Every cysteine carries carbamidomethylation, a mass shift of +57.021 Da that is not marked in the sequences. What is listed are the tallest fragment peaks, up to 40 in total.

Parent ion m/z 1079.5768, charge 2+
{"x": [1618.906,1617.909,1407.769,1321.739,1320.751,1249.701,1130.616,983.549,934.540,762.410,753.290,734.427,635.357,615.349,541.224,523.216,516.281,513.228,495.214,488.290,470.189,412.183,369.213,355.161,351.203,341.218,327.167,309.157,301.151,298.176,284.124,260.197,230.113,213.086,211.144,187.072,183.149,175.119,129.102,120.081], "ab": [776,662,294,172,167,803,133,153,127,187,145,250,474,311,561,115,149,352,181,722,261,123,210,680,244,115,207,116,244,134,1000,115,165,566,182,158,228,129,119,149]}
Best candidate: GEPDAAPLSAPAFSLVFPMLK - 90%
Error: +9.7 ppm; Protein's organism: Mus musculus
Fragment matches:
* 284.124 = b3
* 1249.701 = y11
* 1618.906 = y15 isotope
* 488.290 = y4
* 355.161 = int. PDAA
* 1617.909 = y15
* 213.086 = int. PD
* 541.224 = b6
* 635.357 = y5
* 513.228 = a6
* 615.349 = int. PAFSLV
* 1407.769 = y13
* 470.189 = b5
* 734.427 = y6
* 183.149 = int. PL-CO
* 369.213 = int. APLS
* 327.167 = int. SAPA
* 211.144 = int. PL
* 1320.751 = y12
* 187.072 = b2
* 120.081 = immonium F
* 516.281 = int. PAFSL
* 298.176 = int. PLS
* 934.540 = y8
* 129.102 = y1-H2O
* 260.197 = y2
* 523.216 = b6-H2O

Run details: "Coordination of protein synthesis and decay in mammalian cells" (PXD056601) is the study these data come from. The sample is from Mus musculus. Digestion of the proteins employed trypsin. These are HCD spectra acquired on Orbitrap Exploris 480.